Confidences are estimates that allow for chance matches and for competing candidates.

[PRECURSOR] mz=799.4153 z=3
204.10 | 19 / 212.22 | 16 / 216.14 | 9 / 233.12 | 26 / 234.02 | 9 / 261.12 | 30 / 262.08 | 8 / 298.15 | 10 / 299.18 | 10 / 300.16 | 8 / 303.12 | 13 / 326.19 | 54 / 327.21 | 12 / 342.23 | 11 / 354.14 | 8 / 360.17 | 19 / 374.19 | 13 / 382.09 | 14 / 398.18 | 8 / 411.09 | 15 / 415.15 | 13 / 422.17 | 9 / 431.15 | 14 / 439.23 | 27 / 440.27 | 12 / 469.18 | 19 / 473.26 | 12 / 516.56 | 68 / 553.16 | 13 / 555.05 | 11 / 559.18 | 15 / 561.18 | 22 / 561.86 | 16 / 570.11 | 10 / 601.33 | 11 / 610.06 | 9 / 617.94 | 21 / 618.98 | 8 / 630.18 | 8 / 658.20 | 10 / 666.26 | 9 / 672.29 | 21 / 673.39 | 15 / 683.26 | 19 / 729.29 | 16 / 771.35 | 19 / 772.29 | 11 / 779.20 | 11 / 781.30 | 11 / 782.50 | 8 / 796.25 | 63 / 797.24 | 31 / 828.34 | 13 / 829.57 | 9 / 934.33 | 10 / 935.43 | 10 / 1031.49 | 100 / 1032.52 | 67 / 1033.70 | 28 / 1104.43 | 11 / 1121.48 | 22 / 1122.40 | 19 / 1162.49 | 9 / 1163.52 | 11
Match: IGEDPNGIPNNLMPYVAQVAVGK
Confidence in the match: almost certain
Modified residues: none
Chemical formula: C106H170N28O33S
Theoretical neutral mass: 2395.2206 Da
Mass error: +1.5 ppm
Matched intensity: 49%
Bonds covered: 13 of 22
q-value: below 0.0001
From protein: UDP-glucose 4-epimerase (galE, P55180)
Taxon: Bacillus subtilis
Neutral mass: 2395.224 Da
Stretches of unproven order: I1-D4, P5-G7, P9-N11, P14-Y15, G22-K23
Peak assignments:
204.10 | 19 y2 / 212.22 | 16 ? / 216.14 | 9 ? / 233.12 | 26 ? / 234.02 | 9 ? / 261.12 | 30 ? / 262.08 | 8 ? / 298.15 | 10 ? / 299.18 | 10 ? / 300.16 | 8 ? / 303.12 | 13 y3 / 326.19 | 54 ? / 327.21 | 12 ? / 342.23 | 11 ? / 354.14 | 8 ? / 360.17 | 19 ? / 374.19 | 13 y4 / 382.09 | 14 ? / 398.18 | 8 ? / 411.09 | 15 ? / 415.15 | 13 b4 / 422.17 | 9 ? / 431.15 | 14 ? / 439.23 | 27 ? / 440.27 | 12 ? / 469.18 | 19 ? / 473.26 | 12 y5 / 516.56 | 68 y10(2+) / 553.16 | 13 ? / 555.05 | 11 ? / 559.18 | 15 ? / 561.18 | 22 b11(2+) / 561.86 | 16 ? / 570.11 | 10 ? / 601.33 | 11 y6 / 610.06 | 9 ? / 617.94 | 21 b12(2+) / 618.98 | 8 ? / 630.18 | 8 ? / 658.20 | 10 ? / 666.26 | 9 ? / 672.29 | 21 y7 / 673.39 | 15 ? / 683.26 | 19 b7 / 729.29 | 16 ? / 771.35 | 19 y8 / 772.29 | 11 y8 iso1 / 779.20 | 11 ? / 781.30 | 11 ? / 782.50 | 8 ? / 796.25 | 63 b8 / 797.24 | 31 b8 iso1 / 828.34 | 13 ? / 829.57 | 9 ? / 934.33 | 10 ? / 935.43 | 10 ? / 1031.49 | 100 y10 / 1032.52 | 67 y10 iso1 / 1033.70 | 28 ? / 1104.43 | 11 y21-H2O(2+) or b11-NH3 / 1121.48 | 22 b11 / 1122.40 | 19 b11 iso1 / 1162.49 | 9 y11 / 1163.52 | 11 ?

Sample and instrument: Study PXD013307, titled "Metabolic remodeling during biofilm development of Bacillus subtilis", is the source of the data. Species: Bacillus subtilis subsp. subtilis NCIB 3610 = ATCC 6051 = DSM 10. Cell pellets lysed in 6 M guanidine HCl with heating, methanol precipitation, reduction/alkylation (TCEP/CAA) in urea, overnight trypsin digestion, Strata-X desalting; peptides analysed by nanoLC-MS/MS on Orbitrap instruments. Conditions of this sample: strain: NCIB 3610; material: pellicle biofilm cells; time: 28 h. Protein digestion was performed with trypsin. MS2 fragmentation method: HCD. Low-resolution MS/MS; allow 0.5 m/z on fragment masses.